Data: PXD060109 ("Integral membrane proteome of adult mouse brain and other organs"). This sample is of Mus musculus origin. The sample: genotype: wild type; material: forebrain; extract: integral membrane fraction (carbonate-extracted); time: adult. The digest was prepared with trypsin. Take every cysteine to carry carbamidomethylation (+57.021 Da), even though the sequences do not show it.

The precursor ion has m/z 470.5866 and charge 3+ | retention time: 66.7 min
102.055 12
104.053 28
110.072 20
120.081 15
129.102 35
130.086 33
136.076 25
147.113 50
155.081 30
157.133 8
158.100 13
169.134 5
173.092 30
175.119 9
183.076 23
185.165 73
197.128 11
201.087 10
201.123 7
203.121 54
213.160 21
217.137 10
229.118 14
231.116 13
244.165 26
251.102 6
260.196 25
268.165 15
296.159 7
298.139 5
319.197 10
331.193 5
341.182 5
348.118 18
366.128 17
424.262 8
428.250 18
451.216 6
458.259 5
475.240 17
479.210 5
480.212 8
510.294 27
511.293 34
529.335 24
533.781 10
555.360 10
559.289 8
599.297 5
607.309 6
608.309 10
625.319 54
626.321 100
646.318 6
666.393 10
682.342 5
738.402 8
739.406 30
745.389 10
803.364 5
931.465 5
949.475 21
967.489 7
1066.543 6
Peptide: VIMVT[Formyl]GDHPITAK (confidence 0.85)
Modified residues: formylation on T5 | Elemental formula: C62H104N16O19S | Calculated monoisotopic mass: 1408.7384 Da | Error: -0.3 ppm | Intensity explained: 33% | Backbone bonds with an ion: 7 of 12 | Order not fixed by the main ion series: V1-I2, T5-D7, P9-I10, T11-A12
Annotation:
- 147.11: y1+
- 319.20: y3+
- 529.34: y5+
- 666.39: y6+
- 967.49: y9+
- 1066.54: y10+
- 533.78: y10++
- 599.30: y11++
- 213.16: b2+
- 129.10: y1-H2O+
- 130.09: y1-NH3+
- 201.12: y2-NH3+
- 949.48: y9-H2O+
- 475.24: y9-H2O++
- 185.17: a2+
- 104.05: Imm-M
- 110.07: Imm-H